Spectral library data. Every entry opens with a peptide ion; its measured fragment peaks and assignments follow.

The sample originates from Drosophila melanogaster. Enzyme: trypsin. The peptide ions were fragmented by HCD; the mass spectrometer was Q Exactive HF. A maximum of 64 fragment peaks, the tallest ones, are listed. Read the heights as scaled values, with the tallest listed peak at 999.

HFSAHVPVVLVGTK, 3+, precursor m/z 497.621
646.344;999,
207.113;612,
343.235;534,
235.109;455,
812.530;436 <y8>,
747.442;430,
110.072;402 <immonium H>,
580.263;388 <b5>,
219.117;385,
290.636;328 <b5 2+>,
616.405;295 <y6>,
147.114;279 <y1>,
759.430;253,
120.081;251 <immonium F>,
443.204;236 <b4>,
173.129;225,
169.134;216,
303.467;201,
129.103;187 <y1-H2O>,
197.129;184,
115.087;163,
552.270;162 <a5>,
155.118;148,
406.766;137 <y8 2+>,
130.086;129 <y1-NH3>,
276.638;125,
247.111;122,
409.281;116 <int(PVVL)>,
651.338;115 <a6>,
136.076;114,
296.197;113 <int(VPV)>,
693.376;111,
201.124;103,
323.675;102,
159.077;100,
856.496;98,
303.508;97,
715.473;95 <y7>,
185.166;94,
679.341;91 <b6>,
404.252;88 <y4>,
363.191;83,
425.197;82 <b4-H2O>,
660.405;80,
549.288;78,
386.235;75 <y4-H2O>,
244.165;73,
175.119;71,
793.425;70,
305.182;70 <y3>,
199.181;70,
587.323;66,
213.161;66,
792.452;65,
183.114;63,
767.400;62,
240.136;59,
292.129;59,
677.383;59,
628.334;59,
517.333;58 <y5>,
592.282;53,
465.280;52,
941.214;51
Est. probability: 99%

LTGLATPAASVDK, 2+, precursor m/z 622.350
244.166;999 <a3>,
687.369;884 <y7>,
859.454;710 <y9>,
138.055;628,
1029.556;534 <y11>,
303.483;486,
869.513;451,
86.097;416 <immonium L/I>,
788.422;416 <y8>,
254.152;406 <b3-H2O>,
219.080;330,
215.140;305 <b2>,
187.144;298 <a2>,
357.250;266,
145.097;265,
217.214;238,
1071.574;231,
673.402;230,
120.081;212,
1024.516;193,
689.397;186,
877.482;181,
870.529;180,
173.092;165,
202.054;165,
226.156;164,
790.451;160,
961.523;155,
507.274;154,
432.260;153,
272.162;149 <b3>,
147.113;148 <y1>,
1072.591;147,
1130.612;146 <y12>,
545.345;146,
960.520;141,
217.189;134,
519.280;128 <y5>,
343.198;127 <y3-H2O>,
772.476;125,
956.551;111,
1098.496;107,
781.355;103,
197.131;101 <b2-H2O>,
278.360;97,
426.236;96 <int(PAASV)>,
448.240;95 <y4>,
709.656;95,
169.134;93,
108.732;92,
453.058;88,
428.298;82,
265.061;81,
171.113;72 <int(GL)>
Est. probability: 99%

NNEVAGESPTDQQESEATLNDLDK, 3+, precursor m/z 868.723
1105.509;999,
1047.979;637,
358.136;526 <b3>,
889.466;462 <y8>,
818.429;434 <y7>,
1131.528;392,
1047.478;389,
1234.579;374 <y11>,
604.300;309 <y5>,
229.094;285 <b2>,
717.382;277 <y6>,
457.205;260 <b4>,
303.467;211,
1018.505;189 <y9>,
528.246;148 <b5>,
1362.642;146 <y12>,
262.141;131 <y2>,
490.253;127 <y4>,
902.423;124 <y16 2+>,
1087.491;118,
786.329;114,
801.337;114 <b8>,
714.309;109 <b7>,
286.141;102 <int(SPT)>,
570.256;101 <int(PTDQQ)>,
1216.558;101 <y11-H2O>,
1252.518;99,
697.285;98 <b7-NH3>,
1605.716;97 <y14>,
698.987;97,
199.181;95,
303.512;95,
999.455;91 <b10>,
1189.528;89,
227.177;89,
1473.661;89 <y13-NH3>,
341.109;86 <b3-NH3>,
1345.614;85 <y12-NH3>,
945.929;84 <y17 2+>,
440.177;84 <b4-NH3>,
1188.539;83 <y22 2+>,
972.403;83,
343.161;81 <int(NEV)>,
699.298;81 <int(PTDQQE)>,
314.136;80 <int(ESP)>,
784.311;80 <b8-NH3>,
836.397;79,
341.220;73,
1490.671;71,
937.432;69 <y17-NH3 2+>,
442.194;69 <int(PTDQ)>,
1019.523;67,
375.226;66 <y3>,
893.908;66 <y16-NH3 2+>,
529.228;66,
666.270;65,
217.083;64 <int(ES)>,
511.219;64 <b5-NH3>,
212.068;63 <b2-NH3>,
767.381;62,
1088.522;62 <y10-NH3>,
331.176;61,
444.212;58 <int(TLND)>,
1039.493;58
Est. probability: 99%

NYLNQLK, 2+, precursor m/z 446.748
86.097;999 <immonium L/I>,
250.119;993 <a2>,
136.076;897 <immonium Y>,
360.029;788,
615.385;667 <y5>,
147.113;563 <y1>,
129.103;554 <y1-H2O>,
502.300;524 <y4>,
88.040;503,
149.024;367,
361.027;362,
359.030;338,
130.087;281 <y1-NH3>,
356.193;265 <int(LNQ)>,
87.056;264 <a1>,
233.092;252,
84.082;249 <immonium K-NH3>,
788.428;203,
342.018;200,
73.047;194,
303.463;176,
244.165;173,
243.109;172 <int(NQ)>,
72.081;172,
429.722;162,
70.066;152,
260.197;149 <y2>,
167.056;144,
485.272;141 <y4-NH3>,
287.140;140,
149.045;140,
120.081;137,
357.144;126,
316.942;121,
216.985;114,
303.506;106,
216.961;99,
715.332;98,
101.072;93 <immonium Q>,
91.058;90,
110.072;88,
469.283;85,
191.082;84,
343.016;82,
102.092;82,
146.060;81,
278.114;79 <b2>,
249.160;77,
391.200;76 <b3>,
329.150;76,
341.021;76,
167.034;75,
225.043;75,
273.086;74,
370.249;73,
388.256;72 <y3>,
778.455;71 <y6>,
223.064;70,
85.040;63,
529.240;62,
430.088;61,
261.088;56 <b2-NH3>,
84.045;55 <immonium Q-NH3>,
147.044;54
Est. probability: 99%